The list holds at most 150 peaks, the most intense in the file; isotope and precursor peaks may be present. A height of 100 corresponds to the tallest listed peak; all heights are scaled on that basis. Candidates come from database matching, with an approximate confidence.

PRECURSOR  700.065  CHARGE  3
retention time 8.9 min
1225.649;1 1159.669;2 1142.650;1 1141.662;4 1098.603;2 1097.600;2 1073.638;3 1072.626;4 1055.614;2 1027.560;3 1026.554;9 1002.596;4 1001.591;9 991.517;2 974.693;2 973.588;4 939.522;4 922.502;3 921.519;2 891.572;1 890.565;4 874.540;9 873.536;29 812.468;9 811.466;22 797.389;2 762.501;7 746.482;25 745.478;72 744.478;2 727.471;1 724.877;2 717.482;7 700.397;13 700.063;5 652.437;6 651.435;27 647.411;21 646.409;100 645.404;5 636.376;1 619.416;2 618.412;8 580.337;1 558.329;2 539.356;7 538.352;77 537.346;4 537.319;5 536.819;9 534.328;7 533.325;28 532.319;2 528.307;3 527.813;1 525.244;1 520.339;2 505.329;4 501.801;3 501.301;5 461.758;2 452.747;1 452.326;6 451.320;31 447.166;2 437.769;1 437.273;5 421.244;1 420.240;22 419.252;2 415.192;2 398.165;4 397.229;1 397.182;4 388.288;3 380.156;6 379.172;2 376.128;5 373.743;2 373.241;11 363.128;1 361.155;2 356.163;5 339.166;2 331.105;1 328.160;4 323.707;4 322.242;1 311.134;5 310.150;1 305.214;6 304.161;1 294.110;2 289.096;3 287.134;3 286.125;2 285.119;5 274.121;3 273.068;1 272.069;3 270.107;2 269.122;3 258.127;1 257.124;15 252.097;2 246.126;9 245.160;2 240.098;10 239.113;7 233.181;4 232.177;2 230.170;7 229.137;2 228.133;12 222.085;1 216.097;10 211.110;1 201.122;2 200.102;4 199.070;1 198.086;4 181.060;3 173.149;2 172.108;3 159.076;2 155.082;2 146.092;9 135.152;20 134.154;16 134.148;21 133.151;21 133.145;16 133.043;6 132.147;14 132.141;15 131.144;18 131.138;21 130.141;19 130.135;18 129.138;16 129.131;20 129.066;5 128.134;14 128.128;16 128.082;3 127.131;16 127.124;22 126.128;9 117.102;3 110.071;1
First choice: (+304.21)-DLLVQQASQC(+57.02)LSK(+304.21), 99%
Modified residues: a TMTpro tag on the N-terminus, carbamidomethylation on C10 and a TMTpro tag on K13 | Molecular formula: C78[13C]14H158N20[15N]4O28S | Monoisotopic mass: 2097.1749 Da | Matched intensity: 82% | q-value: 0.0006
Annotation:
  126.128 reporter
  127.124 reporter
  127.131 reporter
  128.128 reporter
  128.134 reporter
  129.131 reporter
  129.138 reporter
  130.135 reporter
  130.141 reporter
  131.138 reporter
  131.144 reporter
  132.141 reporter
  132.147 reporter
  133.043 imm. C(cam)
  133.145 reporter
  133.151 reporter
  134.148 reporter
  134.154 reporter
  135.152 reporter
  159.076 int. AS
  172.108 int. QA-CO
  198.086 int. SQ-H2O
  200.102 int. QA
  201.122 int. LS
  216.097 int. SQ
  228.133 int. VQ
  229.137 int. VQ M+1
  246.126 int. C(+57.02)L-CO
  257.124 int. QQ
  258.127 int. QQ M+1
  269.122 int. QAS-H2O
  274.121 int. C(+57.02)L
  287.134 int. QAS
  289.096 int. QC(+57.02)
  305.214 intact tag
  328.160 int. QQA
  361.155 int. C(+57.02)LS
  376.128 int. SQC(+57.02)
  397.229 y4-H2O²⁺
  415.192 int. QQAS
  420.240 b1
  421.244 b1 M+1
  447.166 int. ASQC(+57.02)
  451.320 y1
  452.326 y1 M+1
  505.329 a2
  520.339 y2-H2O
  533.325 b2
  534.328 b2 M+1
  538.352 y2
  539.356 y2 M+1
  618.412 a3
  619.416 a3 M+1
  646.409 b3
  647.411 b3 M+1
  651.435 y3
  652.437 y3 M+1
  700.063 parent³⁺
  700.397 parent³⁺ M+1
  717.482 a4
  727.471 b4-H2O
  745.478 b4
  746.482 b4 M+1
  811.466 y4
  812.468 y4 M+1
  873.536 b5
  874.540 b5 M+1
  921.519 y5-H2O
  922.502 y5-NH3
  939.522 y5
  1001.591 b6
  1002.596 b6 M+1
  1026.554 y6
  1027.560 y6 M+1
  1055.614 b7-NH3
  1072.626 b7
  1073.638 b7 M+1
  1097.600 y7
  1098.603 y7 M+1
  1141.662 b8-H2O
  1159.669 b8
  1225.649 y8

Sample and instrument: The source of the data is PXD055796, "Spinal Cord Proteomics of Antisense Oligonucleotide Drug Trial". Derived from Homo sapiens. Experimental condition: run type: fraction series; material: spinal cord tissue; extract: high-pH reversed-phase peptide fraction; fraction: 06. The peptides result from digestion with trypsin. Instrument: Orbitrap Astral (fragmentation by HCD).